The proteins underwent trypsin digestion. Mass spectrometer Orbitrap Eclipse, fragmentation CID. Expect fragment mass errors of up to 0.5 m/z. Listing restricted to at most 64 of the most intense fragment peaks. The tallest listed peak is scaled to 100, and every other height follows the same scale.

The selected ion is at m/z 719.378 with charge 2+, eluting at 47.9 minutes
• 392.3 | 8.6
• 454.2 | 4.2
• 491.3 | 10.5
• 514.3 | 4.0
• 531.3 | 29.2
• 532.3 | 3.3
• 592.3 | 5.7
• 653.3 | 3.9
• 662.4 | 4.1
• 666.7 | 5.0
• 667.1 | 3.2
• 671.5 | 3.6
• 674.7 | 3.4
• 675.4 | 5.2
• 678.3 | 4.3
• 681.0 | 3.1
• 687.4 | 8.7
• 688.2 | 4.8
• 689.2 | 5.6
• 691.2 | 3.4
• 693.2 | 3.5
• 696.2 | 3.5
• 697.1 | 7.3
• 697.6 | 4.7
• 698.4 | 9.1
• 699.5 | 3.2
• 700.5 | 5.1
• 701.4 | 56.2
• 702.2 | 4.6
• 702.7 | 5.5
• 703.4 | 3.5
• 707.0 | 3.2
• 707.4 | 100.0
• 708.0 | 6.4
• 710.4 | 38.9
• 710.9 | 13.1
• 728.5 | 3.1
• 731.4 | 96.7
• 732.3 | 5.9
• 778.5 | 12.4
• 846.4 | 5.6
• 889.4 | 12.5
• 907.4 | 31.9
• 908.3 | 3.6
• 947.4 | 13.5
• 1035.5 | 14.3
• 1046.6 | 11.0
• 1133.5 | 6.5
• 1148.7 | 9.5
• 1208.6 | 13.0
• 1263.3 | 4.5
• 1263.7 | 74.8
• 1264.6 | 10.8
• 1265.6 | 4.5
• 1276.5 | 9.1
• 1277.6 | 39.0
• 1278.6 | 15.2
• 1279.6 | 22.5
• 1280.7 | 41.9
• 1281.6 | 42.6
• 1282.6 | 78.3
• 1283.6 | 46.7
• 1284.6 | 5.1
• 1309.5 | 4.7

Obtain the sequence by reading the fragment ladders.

The precursor sits at m/z 719.378 with charge 2+, so the neutral mass is 1436.741 Da.

y series read C-terminus first; origin at water plus a proton (19.018):
y(n) 531.3: +512.3 = residues not identified by this step
y(n) 731.4: +200.1 = a gap that may be A + E, or L/I + S, or T + V (this step gives no order)
y(n) 846.4: +115.0 = D
y(n) 947.4: +101.0 = T
y(n) 1046.6: +99.2 = V
Beyond the last y ion, up to the whole peptide (MH+): 391.1 = S with the terminal +304.21

Reading from the N-terminal end, the b series starts at a proton (1.007):
b1 392.3: +391.3 = S with the terminal +304.21
b2 491.3: +99.0 = V
b3 592.3: +101.0 = T
b4 707.4: +115.1 = D
b5 778.5: +71.1 = A
b6 907.4: +128.9 = E
b7 1035.5: +128.1 = Q
b8 1148.7: +113.2 = L/I
b9 1263.7: +115.0 = D
Gap between the last b ion and the whole peptide (MH+, less water): 156.0 = R

So the match is (+304.21)-SVTDAEQIDR, and its mass works out to 1436.743 Da. The mass differences alone cannot distinguish L from I.

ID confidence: almost certain, 99%
Peak assignments: 392.3 [b1], 491.3 [b2], 514.3 [y4-NH3], 531.3 [y4], 532.3 [y4 13C], 592.3 [b3], 707.4 [b4], 710.4 [parent-H2O^2], 731.4 [y6], 732.3 [y6 13C], 778.5 [b5], 846.4 [y7], 889.4 [b6-H2O], 907.4 [b6], 908.3 [b6 13C], 947.4 [y8], 1035.5 [b7], 1046.6 [y9], 1148.7 [b8], 1263.7 [b9], 1264.6 [b9 13C]